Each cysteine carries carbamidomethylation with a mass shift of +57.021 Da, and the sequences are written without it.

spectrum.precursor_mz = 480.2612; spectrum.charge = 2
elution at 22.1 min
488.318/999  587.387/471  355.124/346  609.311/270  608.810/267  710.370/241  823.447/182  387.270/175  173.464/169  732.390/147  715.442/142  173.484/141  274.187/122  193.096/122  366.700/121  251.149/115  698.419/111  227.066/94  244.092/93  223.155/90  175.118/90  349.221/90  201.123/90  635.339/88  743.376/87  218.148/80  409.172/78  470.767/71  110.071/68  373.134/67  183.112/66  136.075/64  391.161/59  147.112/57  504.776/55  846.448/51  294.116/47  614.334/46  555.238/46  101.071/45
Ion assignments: 175.118 y1, 274.187 y2, 387.270 y3, 488.318 y4, 587.387 y5, 715.442 y6, 373.134 b3, 698.419 y6-NH3, 349.221 y6-H2O++, 227.066 b2-H2O, 355.124 b3-H2O, 555.238 b5-H2O, 183.112 internal VT-H2O, 201.123 internal VT, 244.092 internal DQ, 101.071 imm Q
Putative peptide: EDQVTIVR (prob. 99%)
Modifications: none
Molecular formula: C40H70N12O15
Monoisotopic mass: 958.5084 Da
Bonds covered: 6 of 7
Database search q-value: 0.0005
Protein: 60S ribosomal protein L26 (rpl26, B6JWZ6)
Species: Schizosaccharomyces japonicus
Order not shown by the fragments: E1-D2

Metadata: Sample organism: Schizosaccharomyces japonicus. Cells lysed in RIPA buffer; biotinylated proteins captured on streptavidin beads, trypsin-digested, desalted on SOLAµ plates; label-free nanoLC-MS/MS (Easy-nLC 1200, 60-min C18 gradient) on Orbitrap Fusion; MaxQuant search. Protease: trypsin. The mass spectrometer used was Orbitrap Fusion, with HCD as the fragmentation method.